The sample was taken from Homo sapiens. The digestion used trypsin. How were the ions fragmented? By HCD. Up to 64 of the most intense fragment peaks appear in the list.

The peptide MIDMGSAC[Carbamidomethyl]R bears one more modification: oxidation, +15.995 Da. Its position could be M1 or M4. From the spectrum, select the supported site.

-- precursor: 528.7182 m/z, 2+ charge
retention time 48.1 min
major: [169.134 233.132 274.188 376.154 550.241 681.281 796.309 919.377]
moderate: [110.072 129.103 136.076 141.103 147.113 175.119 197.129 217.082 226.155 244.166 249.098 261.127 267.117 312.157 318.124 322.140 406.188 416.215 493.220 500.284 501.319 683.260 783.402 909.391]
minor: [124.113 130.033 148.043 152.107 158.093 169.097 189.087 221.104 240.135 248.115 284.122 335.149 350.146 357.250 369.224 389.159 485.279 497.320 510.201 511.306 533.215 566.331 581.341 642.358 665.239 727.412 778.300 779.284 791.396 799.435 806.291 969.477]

b3 at 376.154, y6 at 681.281 and y7 at 796.309 can be explained by M1 but not by M4. The location is M1: M[Oxidation]IDMGSAC[Carbamidomethyl]R.

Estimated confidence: very high, 99%
Peak labels: 796.31 [y7] | 233.13 [a2] | 681.28 [y6] | 550.24 [y5] | 376.15 [b3] | 261.13 [b2] | 175.12 [y1] | 493.22 [y4] | 909.39 [y8] | 312.16 [b3-CH4SO] | 406.19 [y3] | 318.12 [y2-NH3] | 197.13 [b2-CH4SO] | 779.28 [y7-NH3] | 778.30 [y7-H2O] | 335.15 [y2] | 158.09 [y1-NH3] | 533.22 [y5-NH3] | 389.16 [y3-NH3]